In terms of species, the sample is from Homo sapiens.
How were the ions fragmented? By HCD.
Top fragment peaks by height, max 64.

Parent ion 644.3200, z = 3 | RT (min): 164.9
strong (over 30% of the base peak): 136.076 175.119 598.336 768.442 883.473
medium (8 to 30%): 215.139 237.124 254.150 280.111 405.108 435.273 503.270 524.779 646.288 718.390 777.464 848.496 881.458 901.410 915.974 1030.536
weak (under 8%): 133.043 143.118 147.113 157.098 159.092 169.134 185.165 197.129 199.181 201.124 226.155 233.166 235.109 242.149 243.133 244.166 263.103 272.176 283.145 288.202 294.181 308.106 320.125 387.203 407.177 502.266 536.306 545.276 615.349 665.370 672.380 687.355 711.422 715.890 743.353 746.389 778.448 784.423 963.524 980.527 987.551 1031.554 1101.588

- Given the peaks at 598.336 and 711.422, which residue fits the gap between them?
  The distance between the peaks is 113.086, which fits the residue mass of leucine or isoleucine (L/I), 113.084.

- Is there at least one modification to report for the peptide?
  Yes, namely carbamidomethylation on C5.

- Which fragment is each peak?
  {"175.119": "y1 +R", "288.202": "y2 +L", "435.273": "y3 +F", "598.336": "y4 +Y", "711.422": "y5 +L", "768.442": "y6 +G", "883.473": "y7 +D", "1030.536": "y8 +F", "646.288": "b5", "901.410": "b8 +PSA", "407.177": "b7-NH3^2", "235.109": "int(FD-CO)", "263.103": "int(FD)", "320.125": "int(FDG)", "405.108": "int(DEC[Carbamidomethyl])", "133.043": "imm(C(cam))", "136.076": "imm(Y)"}

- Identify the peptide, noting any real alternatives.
  IKDEC[Carbamidomethyl]PSAFDGLYFLR (confidence 0.99)